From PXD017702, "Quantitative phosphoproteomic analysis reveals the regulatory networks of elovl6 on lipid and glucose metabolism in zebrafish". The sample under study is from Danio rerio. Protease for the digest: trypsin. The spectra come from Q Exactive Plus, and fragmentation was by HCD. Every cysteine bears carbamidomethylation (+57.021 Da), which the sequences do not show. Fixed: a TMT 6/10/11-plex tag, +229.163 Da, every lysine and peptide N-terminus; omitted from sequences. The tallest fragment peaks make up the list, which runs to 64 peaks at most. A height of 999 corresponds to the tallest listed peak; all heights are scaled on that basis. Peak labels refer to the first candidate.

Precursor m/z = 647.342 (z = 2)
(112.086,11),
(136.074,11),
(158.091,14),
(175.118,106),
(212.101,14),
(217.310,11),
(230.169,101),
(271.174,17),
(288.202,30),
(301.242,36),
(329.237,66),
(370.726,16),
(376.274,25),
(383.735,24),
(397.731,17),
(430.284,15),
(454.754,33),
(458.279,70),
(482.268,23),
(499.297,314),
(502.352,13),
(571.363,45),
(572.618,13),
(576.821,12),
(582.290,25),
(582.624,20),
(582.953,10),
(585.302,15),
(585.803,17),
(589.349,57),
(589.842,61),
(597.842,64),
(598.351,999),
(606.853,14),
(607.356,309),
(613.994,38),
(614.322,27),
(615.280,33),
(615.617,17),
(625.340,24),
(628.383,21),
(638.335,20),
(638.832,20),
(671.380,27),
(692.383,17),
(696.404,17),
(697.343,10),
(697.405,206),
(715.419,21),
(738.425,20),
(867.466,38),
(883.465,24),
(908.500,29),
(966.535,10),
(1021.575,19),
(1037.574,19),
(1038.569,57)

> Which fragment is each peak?
ion	m/z
y1	175.12
y2	288.20
y4	499.30
b1	329.24
b2	458.28
b3	571.36
b4	628.38
y1-NH3	158.09
y2-NH3	271.17
y4-NH3	482.27
y6-H3PO4	625.34
y7-H3PO4	738.43
y8-H3PO4	867.47
b5-H3PO4	697.41
b7-H3PO4	908.50
b8-H3PO4	1021.58
a1	301.24
a2	430.28
precursor-H3PO4^2	598.35
precursor-H2O^2	638.34
precursor-NH3^2	638.83
internal PN	212.10
imm R-NH3	112.09
intact tag	230.17

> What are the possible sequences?
VEIGS(ph)PNLR (confidence 0.99)

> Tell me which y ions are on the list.
y1, y2 and y4.

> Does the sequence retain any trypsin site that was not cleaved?
Missed sites: 0.

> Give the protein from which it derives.
SH3 and PX domain-containing protein 2A (sh3pxd2a, Q1LYG0), residues 414 to 422.

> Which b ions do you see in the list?
b1, b2, b3 and b4.